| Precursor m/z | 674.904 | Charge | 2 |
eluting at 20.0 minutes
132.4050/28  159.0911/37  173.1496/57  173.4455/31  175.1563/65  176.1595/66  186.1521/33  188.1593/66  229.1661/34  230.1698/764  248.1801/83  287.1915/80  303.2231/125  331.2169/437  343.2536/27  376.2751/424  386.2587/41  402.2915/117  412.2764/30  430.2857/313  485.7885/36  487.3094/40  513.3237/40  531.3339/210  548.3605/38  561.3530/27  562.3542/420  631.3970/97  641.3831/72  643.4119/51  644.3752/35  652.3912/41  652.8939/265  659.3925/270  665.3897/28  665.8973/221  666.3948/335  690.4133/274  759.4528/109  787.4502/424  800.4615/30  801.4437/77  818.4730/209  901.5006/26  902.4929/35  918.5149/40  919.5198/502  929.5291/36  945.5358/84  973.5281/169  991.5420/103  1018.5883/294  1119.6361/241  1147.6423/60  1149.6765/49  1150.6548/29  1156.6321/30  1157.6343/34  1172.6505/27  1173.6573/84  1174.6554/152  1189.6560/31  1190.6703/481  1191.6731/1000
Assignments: 376.2751 = y(1) +K[+229.1629], 562.3542 = y(2) +W, 690.4133 = y(3) +Q, 818.4730 = y(4) +Q, 919.5198 = y(5) +T, 1018.5883 = y(6) +V, 331.2169 = b(1) +[+229.1629]-T, 430.2857 = b(2) +V, 531.3339 = b(3) +T, 659.3925 = b(4) +Q, 787.4502 = b(5) +Q, 973.5281 = b(6) +W, 800.4615 = y(4)-H2O, 801.4437 = y(4)-NH3, 901.5006 = y(5)-H2O, 902.4929 = y(5)-NH3, 412.2764 = b(2)-H2O, 513.3237 = b(3)-H2O, 641.3831 = b(4)-H2O, 303.2231 = a(1), 402.2915 = a(2), 631.3970 = a(4), 759.4528 = a(5), 945.5358 = a(6), 665.8973 = precursor-H2O(2+), 666.3948 = precursor-NH3(2+), 159.0911 = imm. W, 230.1698 = intact tag
Putative peptide: [+229.1629]-TVTQQWK[+229.1629]
Assignment confidence: secure
Next best: none found
Elemental formula: C56[13C]8H103N13[15N]2O16; Theoretical neutral mass: 1347.7916 Da; Observed mass: 1347.793 Da

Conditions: Organism: Arabidopsis thaliana. Experimental condition: material: seedling. The enzyme used for digestion was trypsin. Spectra were acquired by HCD fragmentation; the instrument was Q Exactive.